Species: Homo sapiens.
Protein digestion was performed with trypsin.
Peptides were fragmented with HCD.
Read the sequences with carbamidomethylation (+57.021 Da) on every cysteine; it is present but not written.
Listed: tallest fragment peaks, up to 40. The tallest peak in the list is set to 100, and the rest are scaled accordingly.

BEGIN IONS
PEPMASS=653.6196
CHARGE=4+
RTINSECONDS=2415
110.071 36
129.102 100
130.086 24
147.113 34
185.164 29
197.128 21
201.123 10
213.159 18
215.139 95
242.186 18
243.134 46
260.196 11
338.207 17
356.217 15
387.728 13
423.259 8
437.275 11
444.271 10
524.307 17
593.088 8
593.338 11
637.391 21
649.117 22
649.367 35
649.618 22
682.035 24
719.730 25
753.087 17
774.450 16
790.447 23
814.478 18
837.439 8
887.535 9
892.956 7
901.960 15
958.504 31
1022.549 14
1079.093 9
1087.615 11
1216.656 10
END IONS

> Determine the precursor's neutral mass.
2610.449 Da, calculated as (m/z − 1.00728) × 4.

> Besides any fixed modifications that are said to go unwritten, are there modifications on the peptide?
No modification to report.

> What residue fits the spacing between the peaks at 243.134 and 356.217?
Gap: 113.083 | Match: leucine or isoleucine (L/I) | Residue mass: 113.084

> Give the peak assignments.
y1 (147.113), y2 (260.196), y3 (423.259), y4 (524.307), y5 (637.391), y6 (774.450), y6(2+) (387.728), y7 (887.535), y7(2+) (444.271), y9 (1087.615), y10 (1216.656), y14(2+) (837.439), y15(2+) (901.960), y16(2+) (958.504), y17(2+) (1022.549), y17(3+) (682.035), y18(2+) (1079.093), y18(3+) (719.730), y20(3+) (790.447), y20(4+) (593.088), b2 (243.134), b3 (356.217), y1-H2O (129.102), y1-NH3 (130.086), y2-H2O (242.186), y15-H2O(2+) (892.956), b3-H2O (338.207), b4-H2O (437.275), a2 (215.139), precursor-H2O(4+) (649.117), precursor-NH3(4+) (649.367), internal-LV-CO (185.164), internal-LV (213.159), imm(H) (110.071), y20(4+) M+1 (593.338), precursor-NH3(4+) M+1 (649.618)

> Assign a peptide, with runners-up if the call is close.
ELLVLKLEEAEKEAELHLTYLK (confidence 0.99)